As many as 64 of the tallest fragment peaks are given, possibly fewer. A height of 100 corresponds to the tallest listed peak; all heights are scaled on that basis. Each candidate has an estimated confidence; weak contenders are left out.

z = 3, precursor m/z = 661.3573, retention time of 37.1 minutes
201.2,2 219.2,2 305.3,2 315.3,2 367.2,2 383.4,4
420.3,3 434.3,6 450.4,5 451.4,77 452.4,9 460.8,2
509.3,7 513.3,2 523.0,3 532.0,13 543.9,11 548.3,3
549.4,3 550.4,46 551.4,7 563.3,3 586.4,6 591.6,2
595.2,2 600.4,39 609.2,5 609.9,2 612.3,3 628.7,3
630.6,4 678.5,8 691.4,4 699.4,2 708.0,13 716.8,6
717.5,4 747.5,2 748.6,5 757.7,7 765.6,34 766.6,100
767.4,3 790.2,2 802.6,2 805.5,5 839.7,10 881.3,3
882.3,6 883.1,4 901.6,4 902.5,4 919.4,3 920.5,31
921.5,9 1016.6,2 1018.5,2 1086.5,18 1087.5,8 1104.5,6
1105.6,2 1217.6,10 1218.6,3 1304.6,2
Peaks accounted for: 766.6 is b11(2+), 451.4 is y1, 550.4 is y2, 600.4 is b8-H2O(2+), 765.6 is y4, 920.5 is b5, 1086.5 is b7-H2O, 708.0 is b10-H2O(2+), 532.0 is y7(2+), 543.9 is b7-H2O(2+), 1217.6 is b8, 452.4 is y1 13C, 921.5 is b5 13C, 678.5 is y3, 1087.5 is b7-H2O 13C, 551.4 is y2 13C, 509.3 is b6(2+), 1104.5 is b7, 805.5 is b4, 748.6 is y4-NH3, 383.4 is y4(2+), 691.4 is b3, 563.3 is b2, 1218.6 is b8 13C, 1105.6 is b7 13C, 747.5 is y4-H2O, 1304.6 is b9
Interpretation: [+304.2054]-EEQNDPSISQVK[+304.2054]
Assignment confidence: near certain
Mods: an iTRAQ 8-plex tag on the N-terminus and an iTRAQ 8-plex tag on K12
Precursor mass error: -3.9 ppm
Intensity explained: 79%
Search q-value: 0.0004
Protein match: Similar to expressed sequence AW413625 (Predicted) (Fam111a, A6I0E1)
Precursor neutral mass: 1981.050 Da

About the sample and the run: This one is from Rattus rattus. Recorded for this sample: material: INS-1E insulinoma cells; strain: INS-1E. Digestion: trypsin. The peptide ions were fragmented by CID; the mass spectrometer was LTQ Orbitrap Velos. Fragments were measured at unit resolution, so match them within 0.5 m/z.